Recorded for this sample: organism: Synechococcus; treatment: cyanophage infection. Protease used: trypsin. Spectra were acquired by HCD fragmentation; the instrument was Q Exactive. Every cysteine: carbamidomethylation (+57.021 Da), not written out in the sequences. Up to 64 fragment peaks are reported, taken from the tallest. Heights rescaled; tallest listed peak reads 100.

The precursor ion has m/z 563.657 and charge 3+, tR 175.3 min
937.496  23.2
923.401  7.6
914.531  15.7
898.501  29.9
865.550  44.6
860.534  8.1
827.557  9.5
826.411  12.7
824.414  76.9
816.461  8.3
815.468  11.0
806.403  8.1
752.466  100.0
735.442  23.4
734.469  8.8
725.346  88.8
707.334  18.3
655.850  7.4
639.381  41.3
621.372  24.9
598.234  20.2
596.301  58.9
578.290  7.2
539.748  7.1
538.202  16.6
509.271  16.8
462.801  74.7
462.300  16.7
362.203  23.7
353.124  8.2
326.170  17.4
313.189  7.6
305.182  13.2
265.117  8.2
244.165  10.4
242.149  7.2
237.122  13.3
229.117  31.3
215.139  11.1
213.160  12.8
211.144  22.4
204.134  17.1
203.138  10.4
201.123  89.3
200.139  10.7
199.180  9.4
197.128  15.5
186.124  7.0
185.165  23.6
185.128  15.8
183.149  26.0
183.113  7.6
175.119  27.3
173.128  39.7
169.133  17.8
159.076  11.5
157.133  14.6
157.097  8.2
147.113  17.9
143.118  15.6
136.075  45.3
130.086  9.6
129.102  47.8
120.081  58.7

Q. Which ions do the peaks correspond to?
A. 147.113 = y1 +K, 204.134 = y2 +G, 305.182 = y3 +T, 362.203 = y4 +G, 509.271 = y5 +F, 596.301 = y6 +S, 725.346 = y7 +E, 824.414 = y8 +V, 937.496 = y9 +L, 157.097 = b2 +GV, 639.381 = b7, 752.466 = b8 +I, 865.550 = b9 +L, 130.086 = y1-NH3, 186.124 = y2-H2O, 578.290 = y6-H2O, 707.334 = y7-H2O, 806.403 = y8-H2O, 621.372 = b7-H2O, 735.442 = b8-NH3, 129.102 = a2, 200.139 = a3, 159.076 = GT internal, 169.133 = PV-CO internal, 173.128 = SI-CO internal, 183.113 = SI-H2O internal, 185.165 = LV-CO internal, 197.128 = PV internal, 201.123 = SI internal, 213.160 = LV internal, 229.117 = VE internal, 120.081 = Imm-F

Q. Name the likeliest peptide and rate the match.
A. GVAKPVSILVESFGTGK
How sure: very high, 99%

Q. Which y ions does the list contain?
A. y1, y2, y3, y4, y5, y6, y7, y8 and y9.

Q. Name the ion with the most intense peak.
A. m/z 752.466 is labelled b8, which refers to the first 8 residues (GVAKPVSI), charge 1+.

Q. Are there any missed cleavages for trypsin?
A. None were missed.